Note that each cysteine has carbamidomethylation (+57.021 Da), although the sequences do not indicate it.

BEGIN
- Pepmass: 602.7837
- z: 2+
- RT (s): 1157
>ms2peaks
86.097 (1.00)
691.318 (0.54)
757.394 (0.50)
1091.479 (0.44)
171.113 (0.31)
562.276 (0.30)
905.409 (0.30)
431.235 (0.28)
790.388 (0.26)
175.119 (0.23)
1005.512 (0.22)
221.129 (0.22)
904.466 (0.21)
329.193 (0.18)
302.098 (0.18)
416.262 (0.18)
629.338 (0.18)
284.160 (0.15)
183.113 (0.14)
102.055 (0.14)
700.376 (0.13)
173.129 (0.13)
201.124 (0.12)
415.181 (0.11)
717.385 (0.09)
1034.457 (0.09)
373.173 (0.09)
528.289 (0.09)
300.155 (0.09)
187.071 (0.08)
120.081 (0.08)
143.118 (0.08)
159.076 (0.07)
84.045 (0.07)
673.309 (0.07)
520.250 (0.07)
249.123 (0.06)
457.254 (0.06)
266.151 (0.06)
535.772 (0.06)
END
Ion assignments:
- y1, 175.119
- y4, 431.235
- y5, 562.276
- y6, 691.318
- y7, 790.388
- y8, 905.409
- y9, 1034.457
- y10, 1091.479
- b2, 171.113
- b3, 300.155
- b4, 415.181
- y6-H2O, 673.309
- a2, 143.118
- int. GE-CO, 159.076
- int. GE, 187.071
- int. GED, 302.098
- E-H2O immonium, 84.045
- L/I immonium, 86.097
- E immonium, 102.055
Interpretation: IGEDVEMGAQR
Reliability: firm
Molecular formula: C48H81N15O19S; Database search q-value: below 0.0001; Order not shown by the fragments: G8-Q10
Likely co-fragmented peptide: VTTFGATAQPGR (2+, m/z 603.32): b2 201.124, y3 329.193, y4 457.254, y5 528.289, y6 629.338, y7 700.376, y8 757.394, y9 904.466, y10 1005.512

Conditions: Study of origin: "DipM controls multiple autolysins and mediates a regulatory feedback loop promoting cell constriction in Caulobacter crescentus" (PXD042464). The specimen is from Caulobacter vibrioides. Recorded for this sample: strain: NA1000 derivative; material: cells; extract: anti-FLAG co-immunoprecipitation after formaldehyde crosslinking. Proteolytic enzyme: trypsin. Fragmentation was carried out by HCD, with Q Exactive Plus as the instrument.